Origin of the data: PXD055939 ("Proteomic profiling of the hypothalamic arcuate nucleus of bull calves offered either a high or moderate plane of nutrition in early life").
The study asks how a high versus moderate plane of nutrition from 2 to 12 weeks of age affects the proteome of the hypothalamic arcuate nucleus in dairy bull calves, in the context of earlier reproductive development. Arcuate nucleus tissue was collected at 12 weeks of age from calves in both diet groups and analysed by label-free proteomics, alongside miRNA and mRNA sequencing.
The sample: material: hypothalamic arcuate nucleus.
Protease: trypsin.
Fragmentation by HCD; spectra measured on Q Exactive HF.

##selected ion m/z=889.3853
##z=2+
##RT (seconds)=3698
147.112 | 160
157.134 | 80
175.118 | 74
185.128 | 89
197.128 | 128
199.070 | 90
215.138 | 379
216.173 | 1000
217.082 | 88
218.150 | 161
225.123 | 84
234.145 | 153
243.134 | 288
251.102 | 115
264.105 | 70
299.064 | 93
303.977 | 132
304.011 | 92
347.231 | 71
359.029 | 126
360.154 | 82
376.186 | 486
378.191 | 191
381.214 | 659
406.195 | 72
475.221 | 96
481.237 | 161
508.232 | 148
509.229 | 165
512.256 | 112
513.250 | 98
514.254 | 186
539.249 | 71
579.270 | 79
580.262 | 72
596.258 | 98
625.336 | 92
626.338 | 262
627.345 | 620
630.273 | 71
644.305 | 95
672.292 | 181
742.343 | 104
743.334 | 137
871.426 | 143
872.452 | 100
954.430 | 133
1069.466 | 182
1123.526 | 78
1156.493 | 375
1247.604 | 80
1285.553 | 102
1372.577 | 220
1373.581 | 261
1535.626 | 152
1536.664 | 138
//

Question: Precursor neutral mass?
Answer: The m/z less the proton mass (1.00728), all multiplied by 2, is 1776.756 Da.

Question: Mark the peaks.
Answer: {"y1+": 147.112, "y2+": 234.145, "y3+": 347.231, "y8+": 954.430, "y9+": 1069.466, "y10+": 1156.493, "y11+": 1285.553, "y12+": 1372.577, "y13+": 1535.626, "b2+": 243.134, "b3+": 406.195, "b2-H2O+": 225.123, "b4-H2O+": 475.221, "a2+": 215.138, "y12+ iso1": 1373.581}

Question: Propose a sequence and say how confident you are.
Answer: {"ELYSESDDTFDEISK": "99%"}